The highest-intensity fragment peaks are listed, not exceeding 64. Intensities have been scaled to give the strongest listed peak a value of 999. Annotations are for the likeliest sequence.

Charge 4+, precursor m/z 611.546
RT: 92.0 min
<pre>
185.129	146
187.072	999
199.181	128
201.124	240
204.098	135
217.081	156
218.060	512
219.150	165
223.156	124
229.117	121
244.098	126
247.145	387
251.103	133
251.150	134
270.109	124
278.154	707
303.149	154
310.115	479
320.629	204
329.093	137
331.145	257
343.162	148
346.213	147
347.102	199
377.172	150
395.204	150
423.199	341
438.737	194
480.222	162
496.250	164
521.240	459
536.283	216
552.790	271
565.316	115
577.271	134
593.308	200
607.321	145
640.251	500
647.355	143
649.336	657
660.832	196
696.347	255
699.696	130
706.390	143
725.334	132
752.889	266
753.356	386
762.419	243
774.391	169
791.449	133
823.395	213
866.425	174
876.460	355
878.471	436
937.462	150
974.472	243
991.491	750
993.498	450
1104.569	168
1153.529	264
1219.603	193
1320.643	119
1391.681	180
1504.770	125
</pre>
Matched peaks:
m/z 185.129: internal LA
m/z 187.072: b2
m/z 201.124: internal DI-CO
m/z 204.098: y3 2+
m/z 217.081: internal TD
m/z 218.060: internal C[Carbamidomethyl]G
m/z 223.156: internal HI-CO
m/z 229.117: internal DI
m/z 251.150: internal HI
m/z 278.154: y2
m/z 310.115: internal GDH
m/z 329.093: b3-H2O
m/z 331.145: internal C[Carbamidomethyl]GI
m/z 343.162: internal IDN
m/z 347.102: b3
m/z 423.199: internal IGDH
m/z 438.737: y7 2+
m/z 496.250: y8 2+
m/z 521.240: y4
m/z 552.790: y9 2+
m/z 649.336: y5
m/z 660.832: y11 2+
m/z 696.347: y12 2+
m/z 699.696: y19 3+
m/z 752.889: y13 2+
m/z 762.419: y6
m/z 876.460: y7
m/z 974.472: y8-NH3
m/z 991.491: y8
m/z 1104.569: y9
m/z 1219.603: y10
m/z 1320.643: y11
m/z 1391.681: y12
m/z 1504.770: y13
Best hit: GEC[Carbamidomethyl]GIGDHILATDIDNLKNEMK (prob. 99%)
Modified residues: carbamidomethylation on C3; Calculated monoisotopic mass: 2442.1519 Da; Intensity explained: 62%; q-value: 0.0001; Measured neutral mass: 2442.155 Da; Residues the ladder does not order: G1-E2, G4-I9, M21-K22

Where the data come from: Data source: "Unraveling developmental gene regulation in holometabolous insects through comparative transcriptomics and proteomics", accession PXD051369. The biological material was derived from Bombyx mori. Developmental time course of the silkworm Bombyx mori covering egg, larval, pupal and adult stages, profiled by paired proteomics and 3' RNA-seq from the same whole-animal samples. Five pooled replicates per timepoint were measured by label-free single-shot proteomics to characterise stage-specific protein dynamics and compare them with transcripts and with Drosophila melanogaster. Experimental condition: material: whole animal; time: egg, freshly laid (white); stage: egg. Digestion enzyme: trypsin. How were the spectra acquired? On Orbitrap Exploris 480, using HCD.